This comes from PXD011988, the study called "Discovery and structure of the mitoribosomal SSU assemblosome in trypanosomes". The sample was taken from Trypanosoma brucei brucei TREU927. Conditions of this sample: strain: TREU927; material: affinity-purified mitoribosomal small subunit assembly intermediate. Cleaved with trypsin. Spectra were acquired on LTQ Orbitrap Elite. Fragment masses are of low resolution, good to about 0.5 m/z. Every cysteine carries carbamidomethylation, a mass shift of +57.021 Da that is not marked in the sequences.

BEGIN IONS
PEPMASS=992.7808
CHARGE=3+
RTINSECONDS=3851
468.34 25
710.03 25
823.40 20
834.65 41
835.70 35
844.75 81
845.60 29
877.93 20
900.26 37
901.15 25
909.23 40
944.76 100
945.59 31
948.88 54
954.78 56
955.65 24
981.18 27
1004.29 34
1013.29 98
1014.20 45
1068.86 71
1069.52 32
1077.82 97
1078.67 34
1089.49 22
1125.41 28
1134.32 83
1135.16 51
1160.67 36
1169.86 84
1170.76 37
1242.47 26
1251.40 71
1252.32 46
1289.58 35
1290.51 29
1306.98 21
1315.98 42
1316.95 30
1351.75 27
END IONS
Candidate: DCAEYALEHAEPLGFWFIDEDHRR, good
Formula: C133H186N36O41S; Precursor error: -3.1 ppm; Share of listed intensity explained: 61%; Protein match: Uncharacterized protein (Tb09.160.3800, Q38F25); Protein's organism: Trypanosoma brucei; Observed mass: 2975.321 Da; Order not fixed by the main ion series: C2-A3, P12-D21, H22-R24
Fragment matches: 468.34 is y3; 710.03 is b6; 823.40 is b7; 834.65 is y20(3+); 844.75 is y13(2+); 909.23 is y14(2+); 944.76 is y15(2+); 954.78 is y23(3+); 1013.29 is y16(2+); 1077.82 is y17(2+); 1089.49 is b9; 1125.41 is y18-H2O(2+) or y18-NH3(2+); 1134.32 is y18(2+); 1160.67 is b10 or y19-H2O(2+); 1169.86 is y19(2+); 1242.47 is y20-H2O(2+) or y20-NH3(2+); 1251.40 is y20(2+); 1289.58 is b11; 1290.51 is b11 isotope; 1306.98 is y21-H2O(2+) or y21-NH3(2+); 1315.98 is y21(2+)